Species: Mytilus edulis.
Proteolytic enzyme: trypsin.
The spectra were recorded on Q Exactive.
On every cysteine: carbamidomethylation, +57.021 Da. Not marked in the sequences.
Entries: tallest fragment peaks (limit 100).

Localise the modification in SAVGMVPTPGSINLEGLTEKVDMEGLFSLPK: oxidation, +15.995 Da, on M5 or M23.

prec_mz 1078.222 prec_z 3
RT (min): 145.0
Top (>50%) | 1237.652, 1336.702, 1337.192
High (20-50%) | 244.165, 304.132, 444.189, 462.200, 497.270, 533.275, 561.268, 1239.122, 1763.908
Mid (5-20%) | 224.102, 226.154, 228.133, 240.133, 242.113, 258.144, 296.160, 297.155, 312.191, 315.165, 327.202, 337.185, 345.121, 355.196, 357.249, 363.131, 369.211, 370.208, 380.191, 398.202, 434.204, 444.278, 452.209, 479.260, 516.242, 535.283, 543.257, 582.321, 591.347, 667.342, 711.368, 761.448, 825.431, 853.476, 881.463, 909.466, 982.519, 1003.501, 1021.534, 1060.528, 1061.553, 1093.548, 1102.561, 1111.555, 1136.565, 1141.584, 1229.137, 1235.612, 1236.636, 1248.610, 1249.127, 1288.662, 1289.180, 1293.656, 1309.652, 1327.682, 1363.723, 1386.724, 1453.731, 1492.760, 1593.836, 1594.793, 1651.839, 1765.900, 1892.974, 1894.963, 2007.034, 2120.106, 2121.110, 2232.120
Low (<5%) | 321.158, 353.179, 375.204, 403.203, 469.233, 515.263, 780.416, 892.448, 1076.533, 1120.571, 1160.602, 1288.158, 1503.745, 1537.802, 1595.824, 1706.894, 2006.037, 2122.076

The answer is M5, corresponding to SAVGM(ox)VPTPGSINLEGLTEKVDMEGLFSLPK. On the basis of b5 at 462.200, y23(2+) at 1237.652 and y25(2+) at 1336.702, the site that fits is M5, not M23.

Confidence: high
Fragment annotation: 1237.652 is y23(2+); 1336.702 is y25(2+); 244.165 is y2; 497.270 is b6-CH4SO; 304.132 is VGM(ox) internal; 462.200 is b5; 444.189 is b5-H2O; 533.275 is a6; 1763.908 is y16; 561.268 is b6; 1021.534 is y9; 398.202 is b5-CH4SO; 1593.836 is y14; 315.165 is b4; 543.257 is b6-H2O; 297.155 is b4-H2O; 1892.974 is y17; 2121.110 is y19+i; 1136.565 is y10; 240.133 is b3-H2O; 1229.137 is y23-NH3(2+); 1235.612 is y11; 444.278 is y4; 434.204 is a5; 761.448 is y7; 1492.760 is y13; 1363.723 is y12; 591.347 is y5; 2120.106 is y19; 1327.682 is y25-H2O(2+); 582.321 is PGSINL internal; 1288.662 is y24(2+)+i; 258.144 is b3; 242.113 is PGS internal; 2007.034 is y18+i; 355.196 is PGSI internal; 357.249 is y3; 224.102 is PGS-H2O internal; 228.133 is IN internal; 226.154 is y2-H2O; 296.160 is PTP internal; 1288.158 is y24(2+); 2006.037 is y18; 353.179 is PTPG internal; 1160.602 is y21(2+); 1537.802 is y29(2+); 1706.894 is y15